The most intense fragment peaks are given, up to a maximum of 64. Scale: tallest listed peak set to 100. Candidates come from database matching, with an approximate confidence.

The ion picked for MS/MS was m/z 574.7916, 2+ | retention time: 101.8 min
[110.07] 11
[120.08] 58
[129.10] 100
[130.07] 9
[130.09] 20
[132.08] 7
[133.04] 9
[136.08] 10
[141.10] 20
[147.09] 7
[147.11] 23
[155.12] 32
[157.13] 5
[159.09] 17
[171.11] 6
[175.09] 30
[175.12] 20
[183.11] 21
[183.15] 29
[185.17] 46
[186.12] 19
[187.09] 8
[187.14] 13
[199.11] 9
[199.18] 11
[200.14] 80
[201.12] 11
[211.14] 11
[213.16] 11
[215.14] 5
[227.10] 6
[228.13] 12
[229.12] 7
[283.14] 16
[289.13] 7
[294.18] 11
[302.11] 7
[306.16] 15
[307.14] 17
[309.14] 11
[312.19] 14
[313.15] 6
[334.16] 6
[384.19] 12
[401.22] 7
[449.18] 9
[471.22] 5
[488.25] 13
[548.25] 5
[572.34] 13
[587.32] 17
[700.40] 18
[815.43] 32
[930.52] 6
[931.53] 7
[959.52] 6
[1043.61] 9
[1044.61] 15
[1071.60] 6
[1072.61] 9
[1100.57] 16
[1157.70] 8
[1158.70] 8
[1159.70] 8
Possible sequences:
1. FWDLVSPER [99%]
Mods: none | Elemental formula: C54H77N13O15 | Monoisotopic mass: 1147.5662 Da | Error: +2.1 ppm | Share of listed intensity explained: 22% | Taxon: Mus musculus
Peaks accounted for: 175.12 y1 | 401.22 y3 | 488.25 y4 | 587.32 y5 | 700.40 y6 | 815.43 y7 | 334.16 b2 | 449.18 b3 | 384.19 y3-NH3 | 471.22 y4-NH3 | 306.16 a2 | 120.08 Imm-F | 159.09 Imm-W

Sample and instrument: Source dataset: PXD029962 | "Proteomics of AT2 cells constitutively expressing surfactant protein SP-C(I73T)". Organism of origin: Mus musculus. Proteomic comparison of isolated lung alveolar type 2 cells from postnatal day 21 mice. Mice carry the surfactant protein C I73T knock-in mutation, with or without AT2-specific Emc3 deletion, and are compared with controls. The aim is to see how Emc3 loss changes the proteome altered by the mutation. Sample conditions: strain: C57BL/6J; material: isolated lung alveolar type 2 cells; genotype: Sftpc I73T knock-in with Emc3 deletion in AT2 cells (I73T/CreERT;Emc3 flox/flox). Digestion: trypsin. Spectra were acquired by HCD fragmentation; the instrument was Q Exactive HF.